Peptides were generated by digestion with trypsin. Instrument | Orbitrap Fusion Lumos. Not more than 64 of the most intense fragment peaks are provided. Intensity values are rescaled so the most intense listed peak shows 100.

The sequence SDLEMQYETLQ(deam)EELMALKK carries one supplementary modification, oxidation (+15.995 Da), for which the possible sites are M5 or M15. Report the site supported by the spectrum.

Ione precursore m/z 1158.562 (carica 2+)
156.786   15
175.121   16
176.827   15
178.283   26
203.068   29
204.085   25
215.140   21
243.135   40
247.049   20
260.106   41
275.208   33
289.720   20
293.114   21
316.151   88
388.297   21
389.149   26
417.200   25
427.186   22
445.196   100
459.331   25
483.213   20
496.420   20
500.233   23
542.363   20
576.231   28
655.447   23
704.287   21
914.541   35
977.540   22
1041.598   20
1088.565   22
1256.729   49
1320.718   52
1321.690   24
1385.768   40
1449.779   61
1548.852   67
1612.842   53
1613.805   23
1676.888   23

SDLEMQYETLQ(deam)EELM(ox)ALKK, modified at M15. Evidence: y11 at 1320.718, y12 at 1449.779 and y13 at 1612.842. Fits M15. Does not fit M5.

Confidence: 0.90
Identified fragments: 203.068 = b2, 215.140 = internal TL, 243.135 = internal LE, 260.106 = internal MQ, 275.208 = y2, 293.114 = internal YE, 316.151 = b3, 388.297 = y3, 389.149 = internal EMQ, 417.200 = a4, 427.186 = b4-H2O, 445.196 = b4, 459.331 = y4, 576.231 = b5, 704.287 = b6, 977.540 = y8, 1088.565 = y9-H2O, 1320.718 = y11, 1385.768 = y12-CH4SO, 1449.779 = y12, 1612.842 = y13, 1676.888 = y14-CH4SO